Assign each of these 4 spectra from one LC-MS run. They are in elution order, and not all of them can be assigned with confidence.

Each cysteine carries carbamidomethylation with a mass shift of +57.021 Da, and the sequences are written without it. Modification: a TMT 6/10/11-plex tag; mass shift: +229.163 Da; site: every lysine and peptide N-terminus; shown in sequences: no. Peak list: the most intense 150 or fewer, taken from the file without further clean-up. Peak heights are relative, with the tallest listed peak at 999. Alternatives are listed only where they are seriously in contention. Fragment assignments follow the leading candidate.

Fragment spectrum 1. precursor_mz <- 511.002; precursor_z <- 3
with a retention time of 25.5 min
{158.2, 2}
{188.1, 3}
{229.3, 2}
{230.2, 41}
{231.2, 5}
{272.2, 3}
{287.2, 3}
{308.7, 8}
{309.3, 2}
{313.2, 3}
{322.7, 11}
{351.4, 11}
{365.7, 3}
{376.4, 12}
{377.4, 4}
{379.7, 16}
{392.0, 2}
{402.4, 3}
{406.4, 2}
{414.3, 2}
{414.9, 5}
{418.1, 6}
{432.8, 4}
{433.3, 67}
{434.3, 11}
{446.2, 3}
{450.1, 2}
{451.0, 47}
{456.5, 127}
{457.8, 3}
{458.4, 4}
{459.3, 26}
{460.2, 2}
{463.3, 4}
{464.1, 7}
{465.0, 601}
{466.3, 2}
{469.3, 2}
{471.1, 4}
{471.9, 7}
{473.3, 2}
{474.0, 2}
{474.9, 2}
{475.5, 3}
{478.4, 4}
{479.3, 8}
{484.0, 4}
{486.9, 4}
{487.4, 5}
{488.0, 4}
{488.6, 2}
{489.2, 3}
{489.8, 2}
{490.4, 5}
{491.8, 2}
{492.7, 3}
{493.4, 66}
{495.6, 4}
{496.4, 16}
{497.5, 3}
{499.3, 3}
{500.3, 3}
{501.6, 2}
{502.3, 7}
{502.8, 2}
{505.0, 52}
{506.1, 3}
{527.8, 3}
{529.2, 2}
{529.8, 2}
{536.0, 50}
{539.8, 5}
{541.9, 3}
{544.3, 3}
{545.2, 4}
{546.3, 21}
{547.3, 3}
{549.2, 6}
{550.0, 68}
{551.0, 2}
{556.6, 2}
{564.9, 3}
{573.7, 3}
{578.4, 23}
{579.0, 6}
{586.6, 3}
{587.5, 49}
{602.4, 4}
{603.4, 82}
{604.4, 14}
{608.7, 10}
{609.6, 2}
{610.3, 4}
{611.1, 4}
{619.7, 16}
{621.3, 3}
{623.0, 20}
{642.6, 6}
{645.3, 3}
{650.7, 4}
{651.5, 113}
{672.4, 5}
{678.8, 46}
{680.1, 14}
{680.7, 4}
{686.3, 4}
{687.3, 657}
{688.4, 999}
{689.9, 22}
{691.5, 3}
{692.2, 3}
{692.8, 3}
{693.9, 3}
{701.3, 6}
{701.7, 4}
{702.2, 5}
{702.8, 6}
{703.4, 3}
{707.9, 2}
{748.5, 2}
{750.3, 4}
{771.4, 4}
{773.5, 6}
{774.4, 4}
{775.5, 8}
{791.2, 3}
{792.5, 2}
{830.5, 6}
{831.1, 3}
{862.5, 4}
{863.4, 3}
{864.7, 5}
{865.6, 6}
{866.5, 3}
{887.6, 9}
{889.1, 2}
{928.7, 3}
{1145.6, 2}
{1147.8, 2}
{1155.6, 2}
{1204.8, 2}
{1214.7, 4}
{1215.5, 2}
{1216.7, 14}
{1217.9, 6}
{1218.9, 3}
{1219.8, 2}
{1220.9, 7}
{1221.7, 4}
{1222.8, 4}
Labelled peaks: y2 at 433.3, b1 at 587.5, b6^2 at 550.0, b7^2 at 578.4, parent-18^3 at 505.0, y2 M+1 at 434.3
Best hit: KNIQVGGK - probable

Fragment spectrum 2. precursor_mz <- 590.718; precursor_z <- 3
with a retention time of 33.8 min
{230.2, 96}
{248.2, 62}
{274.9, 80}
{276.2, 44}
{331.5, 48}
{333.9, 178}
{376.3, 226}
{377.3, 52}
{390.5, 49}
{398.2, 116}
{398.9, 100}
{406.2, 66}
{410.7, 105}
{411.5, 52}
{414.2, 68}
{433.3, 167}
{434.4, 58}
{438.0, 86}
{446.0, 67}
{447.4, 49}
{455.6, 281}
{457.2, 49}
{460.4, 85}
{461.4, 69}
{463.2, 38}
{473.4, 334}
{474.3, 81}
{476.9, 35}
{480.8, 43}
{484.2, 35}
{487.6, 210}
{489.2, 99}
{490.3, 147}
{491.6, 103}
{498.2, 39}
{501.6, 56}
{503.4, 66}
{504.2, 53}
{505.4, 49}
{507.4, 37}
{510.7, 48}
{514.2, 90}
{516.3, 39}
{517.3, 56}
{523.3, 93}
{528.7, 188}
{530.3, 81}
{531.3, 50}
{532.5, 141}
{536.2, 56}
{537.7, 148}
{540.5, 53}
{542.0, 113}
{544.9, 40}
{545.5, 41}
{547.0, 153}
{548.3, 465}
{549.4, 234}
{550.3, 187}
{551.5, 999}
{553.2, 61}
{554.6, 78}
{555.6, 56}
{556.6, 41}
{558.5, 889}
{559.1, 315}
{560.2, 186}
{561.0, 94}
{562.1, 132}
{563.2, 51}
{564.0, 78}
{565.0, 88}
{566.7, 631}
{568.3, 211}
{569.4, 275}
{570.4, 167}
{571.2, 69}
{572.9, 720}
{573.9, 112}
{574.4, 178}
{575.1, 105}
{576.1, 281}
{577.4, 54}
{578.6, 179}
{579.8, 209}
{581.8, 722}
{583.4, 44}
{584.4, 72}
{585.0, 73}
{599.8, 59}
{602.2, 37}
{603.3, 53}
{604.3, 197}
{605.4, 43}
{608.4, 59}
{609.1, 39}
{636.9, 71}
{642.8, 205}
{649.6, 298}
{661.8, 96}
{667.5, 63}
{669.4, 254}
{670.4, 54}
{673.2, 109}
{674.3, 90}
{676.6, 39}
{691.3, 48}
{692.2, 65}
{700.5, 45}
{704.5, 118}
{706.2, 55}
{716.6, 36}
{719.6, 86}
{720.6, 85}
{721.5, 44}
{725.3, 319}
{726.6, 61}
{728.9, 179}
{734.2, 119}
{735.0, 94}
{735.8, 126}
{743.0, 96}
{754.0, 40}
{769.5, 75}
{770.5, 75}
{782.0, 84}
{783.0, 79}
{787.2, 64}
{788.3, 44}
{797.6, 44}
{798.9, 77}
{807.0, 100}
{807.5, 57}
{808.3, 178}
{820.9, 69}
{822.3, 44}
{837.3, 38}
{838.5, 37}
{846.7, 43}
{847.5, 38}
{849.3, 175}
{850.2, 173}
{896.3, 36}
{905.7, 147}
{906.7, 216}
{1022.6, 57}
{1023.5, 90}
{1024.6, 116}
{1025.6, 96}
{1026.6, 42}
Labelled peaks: y1 at 376.3, y2 at 473.4, y4 at 669.4, y5 at 797.6, y8^2 at 542.0, b4^2 at 438.0, b5^2 at 487.6, b6^2 at 551.5, b8^2 at 649.6, y1 M+1 at 377.3, y2 M+1 at 474.3, y4 M+1 at 670.4
Best hit: KTSVVQPVPK - likely

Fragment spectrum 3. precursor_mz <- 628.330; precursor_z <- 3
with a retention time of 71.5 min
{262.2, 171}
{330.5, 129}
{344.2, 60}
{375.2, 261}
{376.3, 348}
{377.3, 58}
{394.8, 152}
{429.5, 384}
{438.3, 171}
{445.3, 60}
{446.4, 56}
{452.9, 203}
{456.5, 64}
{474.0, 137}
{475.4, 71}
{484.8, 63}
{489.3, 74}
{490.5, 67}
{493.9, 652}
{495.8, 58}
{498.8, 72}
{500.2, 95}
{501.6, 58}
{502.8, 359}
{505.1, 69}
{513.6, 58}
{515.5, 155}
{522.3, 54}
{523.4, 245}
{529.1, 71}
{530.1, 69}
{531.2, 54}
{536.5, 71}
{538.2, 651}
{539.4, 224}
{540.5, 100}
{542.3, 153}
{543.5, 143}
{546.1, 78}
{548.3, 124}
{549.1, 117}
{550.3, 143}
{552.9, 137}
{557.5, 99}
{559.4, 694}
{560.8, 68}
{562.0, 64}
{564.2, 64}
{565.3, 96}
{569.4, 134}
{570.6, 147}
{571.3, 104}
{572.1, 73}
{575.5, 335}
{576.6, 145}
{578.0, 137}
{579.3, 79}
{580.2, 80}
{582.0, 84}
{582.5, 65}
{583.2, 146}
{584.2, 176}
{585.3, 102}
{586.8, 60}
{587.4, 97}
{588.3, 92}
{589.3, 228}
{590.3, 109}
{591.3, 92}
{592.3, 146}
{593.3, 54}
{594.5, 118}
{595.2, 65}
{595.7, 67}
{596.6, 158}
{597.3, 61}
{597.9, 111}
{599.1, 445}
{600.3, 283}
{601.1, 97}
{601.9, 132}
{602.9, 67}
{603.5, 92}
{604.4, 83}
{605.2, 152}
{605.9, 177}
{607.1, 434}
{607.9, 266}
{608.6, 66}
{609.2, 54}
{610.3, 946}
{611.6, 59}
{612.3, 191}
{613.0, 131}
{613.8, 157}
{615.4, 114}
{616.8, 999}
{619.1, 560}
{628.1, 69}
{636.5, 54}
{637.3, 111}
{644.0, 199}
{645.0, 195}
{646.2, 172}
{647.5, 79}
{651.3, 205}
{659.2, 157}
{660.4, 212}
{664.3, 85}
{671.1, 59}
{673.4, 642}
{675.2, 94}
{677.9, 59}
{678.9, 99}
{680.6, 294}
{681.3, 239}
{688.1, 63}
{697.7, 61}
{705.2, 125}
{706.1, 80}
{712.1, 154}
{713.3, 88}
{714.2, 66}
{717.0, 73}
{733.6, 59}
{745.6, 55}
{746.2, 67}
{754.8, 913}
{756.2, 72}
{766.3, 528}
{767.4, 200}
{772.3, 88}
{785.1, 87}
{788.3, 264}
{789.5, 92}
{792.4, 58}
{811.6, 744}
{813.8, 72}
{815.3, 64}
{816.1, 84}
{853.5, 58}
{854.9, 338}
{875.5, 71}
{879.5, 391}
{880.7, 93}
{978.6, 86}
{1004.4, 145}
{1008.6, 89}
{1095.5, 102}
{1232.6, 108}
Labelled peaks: y2 at 262.2, y3 at 375.2, y4 at 538.2, y5 at 651.3, y6 at 766.3, y7 at 879.5, y8 at 1008.6, y9 at 1095.5, y9^2 at 548.3, y10^2 at 612.3, b3 at 589.3, b4 at 660.4, b5 at 788.3, b6 at 875.5, b7 at 1004.4, b7^2 at 502.8, b8^2 at 559.4, b9 at 1232.6, b9^2 at 616.8, b10^2 at 673.4, b11^2 at 754.8, b12^2 at 811.6, b13^2 at 854.9, b7-18^2 at 493.9, y4 M+1 at 539.4, b3 M+1 at 590.3, y6 M+1 at 767.4, b5 M+1 at 789.5, y7 M+1 at 880.7
Best hit: MEVAQSELDIYLSR - probable

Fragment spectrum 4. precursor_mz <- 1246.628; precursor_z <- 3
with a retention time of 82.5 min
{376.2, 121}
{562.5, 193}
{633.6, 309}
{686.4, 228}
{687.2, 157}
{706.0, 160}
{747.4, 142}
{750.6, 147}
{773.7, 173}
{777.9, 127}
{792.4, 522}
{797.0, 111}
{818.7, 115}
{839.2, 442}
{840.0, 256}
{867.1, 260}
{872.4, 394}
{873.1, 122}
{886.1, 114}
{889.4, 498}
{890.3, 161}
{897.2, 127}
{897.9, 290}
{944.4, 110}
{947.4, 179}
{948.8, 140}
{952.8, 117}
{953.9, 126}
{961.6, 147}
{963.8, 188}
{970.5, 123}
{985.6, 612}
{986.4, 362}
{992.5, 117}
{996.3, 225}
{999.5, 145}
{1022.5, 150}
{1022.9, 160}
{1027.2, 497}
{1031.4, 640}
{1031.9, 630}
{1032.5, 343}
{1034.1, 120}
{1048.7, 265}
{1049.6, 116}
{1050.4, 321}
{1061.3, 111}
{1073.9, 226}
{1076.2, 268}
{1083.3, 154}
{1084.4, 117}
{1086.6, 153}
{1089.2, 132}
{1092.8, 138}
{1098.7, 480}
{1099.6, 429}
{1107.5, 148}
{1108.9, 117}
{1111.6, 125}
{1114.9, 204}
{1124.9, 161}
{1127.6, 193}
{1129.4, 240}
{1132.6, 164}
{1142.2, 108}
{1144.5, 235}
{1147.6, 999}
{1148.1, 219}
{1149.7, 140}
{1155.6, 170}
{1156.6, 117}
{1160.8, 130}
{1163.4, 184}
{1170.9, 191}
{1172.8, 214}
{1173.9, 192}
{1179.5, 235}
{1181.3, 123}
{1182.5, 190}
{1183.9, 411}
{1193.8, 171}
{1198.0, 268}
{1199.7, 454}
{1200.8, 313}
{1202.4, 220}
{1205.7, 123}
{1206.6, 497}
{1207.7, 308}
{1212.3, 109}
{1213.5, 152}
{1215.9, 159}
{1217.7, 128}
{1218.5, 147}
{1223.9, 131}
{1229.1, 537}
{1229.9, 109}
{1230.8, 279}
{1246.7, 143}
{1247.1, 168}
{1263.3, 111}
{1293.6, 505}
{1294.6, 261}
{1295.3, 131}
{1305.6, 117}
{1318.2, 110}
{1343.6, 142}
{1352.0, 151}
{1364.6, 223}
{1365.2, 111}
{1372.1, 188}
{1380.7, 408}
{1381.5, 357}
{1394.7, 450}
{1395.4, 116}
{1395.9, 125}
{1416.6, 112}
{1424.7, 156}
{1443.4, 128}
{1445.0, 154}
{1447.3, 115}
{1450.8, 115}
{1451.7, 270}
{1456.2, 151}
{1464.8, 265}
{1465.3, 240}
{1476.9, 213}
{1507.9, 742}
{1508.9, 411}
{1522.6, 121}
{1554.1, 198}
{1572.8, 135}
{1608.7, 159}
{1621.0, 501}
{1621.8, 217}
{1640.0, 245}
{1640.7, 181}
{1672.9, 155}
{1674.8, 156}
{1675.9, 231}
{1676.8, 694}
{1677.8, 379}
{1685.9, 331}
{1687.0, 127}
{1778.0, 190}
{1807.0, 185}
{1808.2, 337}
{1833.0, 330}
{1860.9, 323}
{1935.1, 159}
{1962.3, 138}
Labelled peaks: y1 at 376.2, y5 at 792.4, y7 at 992.5, y10 at 1293.6, y11 at 1380.7, y12 at 1451.7, y15 at 1676.8, y15^2 at 839.2, y16^2 at 889.4, y17^2 at 953.9, y18^2 at 1027.2, y20^2 at 1148.1, y21^2 at 1212.3, y24^2 at 1372.1, b8 at 1111.6, b12 at 1572.8, b13 at 1685.9, b14 at 1833.0, b16^2 at 1031.4, y10 M+1 at 1294.6, y15 M+1 at 1677.8, b13 M+1 at 1687.0
Best hit: AQPLEDLDGFQELFQTPAGASDSVTVEESAK - probable

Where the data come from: Sampled organism(s): Mus musculus. The study asks which proteins associate with MIR (a SINE transposable element family) in mouse embryonic stem cells. Cell lines expressing biotinylated dCas9 with MIR-targeting sgRNAs were used for CAPTURE2.0 biotin pull-down, and the captured proteins were quantified by TMT-labelled mass spectrometry, with the conditions multiplexed in one run. Recorded for this sample: strain: embryonic stem cells; material: cells; extract: CAPTURE2.0 biotin pull-down (biotinylated dCas9 with MIR-targeting sgRNAs). Protein cleavage by trypsin. The instrument in this experiment was Orbitrap Eclipse; ions were fragmented by CID. Fragment masses are of low resolution, good to about 0.5 m/z.